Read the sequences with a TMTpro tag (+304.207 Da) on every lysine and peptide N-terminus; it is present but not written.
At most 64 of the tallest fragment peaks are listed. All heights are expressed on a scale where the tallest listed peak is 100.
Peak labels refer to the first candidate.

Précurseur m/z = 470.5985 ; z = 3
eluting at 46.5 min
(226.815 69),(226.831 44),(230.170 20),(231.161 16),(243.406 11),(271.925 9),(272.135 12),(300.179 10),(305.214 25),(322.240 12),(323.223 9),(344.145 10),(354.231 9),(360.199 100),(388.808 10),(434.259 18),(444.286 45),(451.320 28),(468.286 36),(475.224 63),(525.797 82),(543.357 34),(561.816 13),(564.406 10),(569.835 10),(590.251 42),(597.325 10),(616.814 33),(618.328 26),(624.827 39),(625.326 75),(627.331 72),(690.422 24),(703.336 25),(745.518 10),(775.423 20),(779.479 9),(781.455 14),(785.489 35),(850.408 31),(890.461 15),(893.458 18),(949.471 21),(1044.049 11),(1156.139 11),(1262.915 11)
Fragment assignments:
* 360.199 = y3
* 475.224 = y4
* 590.251 = y5
* 703.336 = y6
* 850.408 = y7
* 949.471 = y8
* 231.161 = b1++
* 354.231 = b3++
* 468.286 = b5++
* 525.797 = b6++
* 272.135 = y2-NH3
* 543.357 = b2-NH3
* 690.422 = b3-NH3
* 344.145 = LDD internal
* 305.214 = intact tag
Likeliest peptide: RVFLDDANR [0.99]
Modifications: only the fixed ones
Chemical formula: C55[13C]7H101N17[15N]2O18
Mass error: -0.8 ppm
Cleavages seen: 6 of 8
From protein: Transcription termination/antitermination protein NusA (nusA, Q6MMS7)
Protein's organism: Bdellovibrio bacteriovorus
Observed mass: 1408.774 Da
Cleavage: one end was not made by the enzyme
Stretches of unproven order: A7-R9

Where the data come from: Digest: trypsin. These spectra were measured on Orbitrap Fusion Lumos.